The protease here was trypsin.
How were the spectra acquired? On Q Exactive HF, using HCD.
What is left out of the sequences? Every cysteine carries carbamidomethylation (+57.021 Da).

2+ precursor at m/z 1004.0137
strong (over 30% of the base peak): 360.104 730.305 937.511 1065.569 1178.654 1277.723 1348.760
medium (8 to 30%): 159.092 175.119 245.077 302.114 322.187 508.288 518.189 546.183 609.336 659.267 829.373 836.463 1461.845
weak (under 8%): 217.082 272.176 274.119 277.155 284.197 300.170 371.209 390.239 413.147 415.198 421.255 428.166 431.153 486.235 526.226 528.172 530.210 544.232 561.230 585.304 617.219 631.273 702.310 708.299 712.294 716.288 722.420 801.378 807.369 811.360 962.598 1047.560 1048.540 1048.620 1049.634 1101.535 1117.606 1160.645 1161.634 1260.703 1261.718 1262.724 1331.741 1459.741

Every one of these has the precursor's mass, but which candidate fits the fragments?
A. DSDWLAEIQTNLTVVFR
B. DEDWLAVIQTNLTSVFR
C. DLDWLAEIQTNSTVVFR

B, i.e. DEDWLAVIQTNLTSVFR. Matching b and y ions: 3 for A, 19 for B and 3 for C.

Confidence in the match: firm
Identified fragments:
159.092,Imm-W
175.119,y1
217.082,a2
245.077,b2
272.176,int WL-28
274.119,int DW-28
284.197,int LAV
300.170,int WL
302.114,int DW
322.187,y2
360.104,b3
371.209,int WLA
413.147,int EDW-18
415.198,int DWL
421.255,y3
431.153,int EDW
486.235,int DWLA
508.288,y4
518.189,a4
528.172,b4-18
546.183,b4
609.336,y5
631.273,a5
659.267,b5
702.310,a6
712.294,b6-18
722.420,y6
730.305,b6
801.378,a7
811.360,b7-18
829.373,b7
836.463,y7
937.511,y8
1047.560,y9-18
1048.540,y9-17
1065.569,y9
1160.645,y10-18
1161.634,y10-17
1178.654,y10
1260.703,y11-17
1277.723,y11
1331.741,y12-17
1348.760,y12
1461.845,y13